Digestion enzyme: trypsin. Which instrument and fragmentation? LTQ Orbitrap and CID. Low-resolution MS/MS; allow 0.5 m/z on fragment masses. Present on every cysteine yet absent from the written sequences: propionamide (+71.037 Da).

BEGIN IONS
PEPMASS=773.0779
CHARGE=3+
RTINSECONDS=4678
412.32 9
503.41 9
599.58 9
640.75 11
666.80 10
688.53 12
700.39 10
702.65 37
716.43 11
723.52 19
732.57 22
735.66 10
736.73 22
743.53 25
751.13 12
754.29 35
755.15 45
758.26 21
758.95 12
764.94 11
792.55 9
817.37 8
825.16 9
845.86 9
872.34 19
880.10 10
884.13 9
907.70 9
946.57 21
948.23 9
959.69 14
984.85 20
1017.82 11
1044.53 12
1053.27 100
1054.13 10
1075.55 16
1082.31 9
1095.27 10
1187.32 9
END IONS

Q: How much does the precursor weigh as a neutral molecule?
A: Subtract 1.00728 from the m/z and multiply the result by 3: 2316.212 Da.

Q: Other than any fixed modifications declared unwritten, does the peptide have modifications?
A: Modifications to report: none.

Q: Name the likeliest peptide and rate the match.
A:
1) IVADTKDELKEEETNVITAAK - high

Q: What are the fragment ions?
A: 1053.27 y19++; 702.65 y19+++; 743.53 b7; 946.57 y9; 723.52 y13++; 872.34 b8; 1075.55 y10; 751.13 b13++; 716.43 y7; 1017.82 y18++; 666.80 y12++; 735.66 y20+++; 792.55 b14-H2O++; 503.41 y5; 817.37 y8

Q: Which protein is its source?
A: ATPase (CPZ25_004470, A0A4P9C583), residues 30 to 50.